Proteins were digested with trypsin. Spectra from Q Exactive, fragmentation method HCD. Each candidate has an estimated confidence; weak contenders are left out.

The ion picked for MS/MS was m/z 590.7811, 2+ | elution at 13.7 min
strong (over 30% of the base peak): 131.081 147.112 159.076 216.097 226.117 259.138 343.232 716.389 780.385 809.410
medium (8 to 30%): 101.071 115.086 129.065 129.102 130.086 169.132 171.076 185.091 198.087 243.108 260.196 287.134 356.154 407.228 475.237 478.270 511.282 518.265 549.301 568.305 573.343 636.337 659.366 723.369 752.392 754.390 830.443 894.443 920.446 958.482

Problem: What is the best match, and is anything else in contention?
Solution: SAGANGSSAAM[+15.9949]LK
Match confidence: 0.99

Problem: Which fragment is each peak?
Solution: 101.071 internal-AG-CO, 129.065 internal-AG, 129.102 y1-H2O, 130.086 y1-NH3, 131.081 a2, 147.112 y1, 159.076 b2, 198.087 b3-H2O, 216.097 b3, 243.108 internal-GAN, 259.138 a4, 260.196 y2, 287.134 b4, 343.232 y3-CH4SO, 407.228 y3, 478.270 y4, 549.301 y5, 636.337 y6, 659.366 y7-CH4SO, 716.389 y8-CH4SO, 723.369 y7, 780.385 y8, 894.443 y9

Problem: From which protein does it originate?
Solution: Protein transport protein Sec61 subunit beta (DASC09_053300, A0AAV5QSV8, Saccharomycopsis crataegensis), residues 32 to 44.

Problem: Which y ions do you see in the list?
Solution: y1, y2, y3, y4, y5, y6, y7, y8 and y9.

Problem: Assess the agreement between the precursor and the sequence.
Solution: The m/z should be 590.7850 in theory, so the error is -6.6 ppm.

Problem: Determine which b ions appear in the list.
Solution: b2, b3 and b4.